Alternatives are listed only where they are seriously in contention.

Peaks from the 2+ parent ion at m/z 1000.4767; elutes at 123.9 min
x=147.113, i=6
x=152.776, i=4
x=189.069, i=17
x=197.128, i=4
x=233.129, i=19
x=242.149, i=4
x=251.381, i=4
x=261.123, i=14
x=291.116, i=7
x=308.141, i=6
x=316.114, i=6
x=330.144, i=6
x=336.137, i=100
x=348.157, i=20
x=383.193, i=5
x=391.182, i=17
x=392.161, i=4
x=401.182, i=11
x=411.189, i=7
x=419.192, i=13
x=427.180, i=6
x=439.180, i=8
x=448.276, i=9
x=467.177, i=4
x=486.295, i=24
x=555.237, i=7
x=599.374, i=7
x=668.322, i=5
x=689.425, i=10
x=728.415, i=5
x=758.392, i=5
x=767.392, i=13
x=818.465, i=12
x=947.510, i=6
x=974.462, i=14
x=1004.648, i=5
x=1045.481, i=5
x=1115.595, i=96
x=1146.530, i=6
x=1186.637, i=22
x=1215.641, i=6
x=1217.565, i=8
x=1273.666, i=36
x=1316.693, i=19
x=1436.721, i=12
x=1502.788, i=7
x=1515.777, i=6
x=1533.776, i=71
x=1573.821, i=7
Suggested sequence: MGFMPYSAPAEEGAISTLK
Certainty: confident
Precursor error: -2.1 ppm
Share of listed intensity explained: 74%
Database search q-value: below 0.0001
Residues whose order the peaks leave open: M1-G2, P9-A10, G13-I15, S16-L18
What each peak is: y1 at 147.113 | y4 at 448.276 | y7 at 689.425 | y8 at 818.465 | y9 at 947.510 | y11 at 1115.595 | y12 at 1186.637 | y13 at 1273.666 | y14 at 1436.721 | y15 at 1533.776 | y15^2+ at 767.392 | b2 at 189.069 | b3 at 336.137 | b4 at 467.177 | y15-H2O at 1515.777 | y15-H2O^2+ at 758.392 | a3 at 308.141 | a4 at 439.180 | internal PY-CO at 233.129 | internal GAI at 242.149 | internal PY at 261.123 | internal EEG at 316.114 | internal PYS-H2O at 330.144 | internal PYS at 348.157 | internal MPY at 392.161 | internal PYSA at 419.192 | internal PAEE at 427.180

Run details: Taxonomy: Arabidopsis thaliana. Conditions of this sample: material: seedlings; time: 8 days growth, 6 h biotin labelling; medium: liquid medium; extract: streptavidin-purified biotinylated proteins, on-bead trypsin digest. Protease: trypsin. Acquired on Q Exactive Plus.